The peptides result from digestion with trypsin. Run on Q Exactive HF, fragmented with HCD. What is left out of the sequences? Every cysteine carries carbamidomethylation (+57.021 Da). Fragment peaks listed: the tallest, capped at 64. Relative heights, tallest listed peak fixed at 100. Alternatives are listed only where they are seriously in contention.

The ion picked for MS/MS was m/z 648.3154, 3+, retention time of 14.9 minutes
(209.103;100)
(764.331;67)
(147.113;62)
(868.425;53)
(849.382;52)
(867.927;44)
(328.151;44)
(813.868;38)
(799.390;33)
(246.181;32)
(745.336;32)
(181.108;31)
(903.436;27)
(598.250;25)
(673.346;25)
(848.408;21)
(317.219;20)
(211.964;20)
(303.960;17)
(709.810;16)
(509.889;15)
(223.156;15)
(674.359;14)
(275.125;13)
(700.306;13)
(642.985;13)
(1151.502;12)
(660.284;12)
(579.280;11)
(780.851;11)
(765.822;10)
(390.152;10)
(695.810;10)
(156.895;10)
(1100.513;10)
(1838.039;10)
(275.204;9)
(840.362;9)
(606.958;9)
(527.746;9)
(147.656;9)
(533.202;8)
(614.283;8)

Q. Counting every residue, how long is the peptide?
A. Number of residues: 17.

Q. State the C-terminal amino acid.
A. Lysine, written K.

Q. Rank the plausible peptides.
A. HAHHDLGRESEEEVAVK
How sure: near certain, 99%

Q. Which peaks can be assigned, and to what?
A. 147.113 is y1, 246.181 is y2, 317.219 is y3, 674.359 is y6, 673.346 is y12++, 799.390 is y14++, 867.927 is y15++, 903.436 is y16++, 209.103 is b2, 598.250 is b5, 764.331 is b13++, 813.868 is b14++, 849.382 is b15++, 328.151 is b3-H2O, 181.108 is a2, 275.125 is internal HH, 390.152 is internal HHD, 868.425 is y15++ isotope